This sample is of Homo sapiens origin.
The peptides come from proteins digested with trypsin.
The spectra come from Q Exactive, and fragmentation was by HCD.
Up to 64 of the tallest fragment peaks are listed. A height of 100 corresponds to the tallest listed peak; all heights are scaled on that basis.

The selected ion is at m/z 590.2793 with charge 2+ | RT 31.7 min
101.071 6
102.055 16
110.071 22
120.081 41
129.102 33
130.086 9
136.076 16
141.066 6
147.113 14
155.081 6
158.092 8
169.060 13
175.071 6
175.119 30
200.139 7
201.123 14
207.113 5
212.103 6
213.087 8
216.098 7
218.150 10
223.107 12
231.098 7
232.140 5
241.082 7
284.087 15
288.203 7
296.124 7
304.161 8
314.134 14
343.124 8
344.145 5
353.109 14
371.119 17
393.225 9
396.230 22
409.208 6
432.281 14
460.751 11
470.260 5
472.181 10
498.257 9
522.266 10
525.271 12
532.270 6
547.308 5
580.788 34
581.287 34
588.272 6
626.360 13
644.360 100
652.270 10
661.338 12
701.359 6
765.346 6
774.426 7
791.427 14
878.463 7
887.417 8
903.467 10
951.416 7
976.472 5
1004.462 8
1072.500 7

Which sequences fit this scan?
EGDSFPDTLAK
Match confidence: 99%

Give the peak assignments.
102.06	a1
120.08	F immonium
129.10	y1-H2O
130.09	y1-NH3
147.11	y1
169.06	b2-H2O
200.14	y2-H2O
201.12	y2-NH3
218.15	y2
284.09	b3-H2O
296.12	int PDT-H2O
314.13	int PDT
371.12	b4-H2O
432.28	y4
498.26	int PDTLA
547.31	y5
644.36	y6
791.43	y7
878.46	y8

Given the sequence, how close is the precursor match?
The theoretical value, m/z 590.2800, yields a relative error of -1.3 ppm.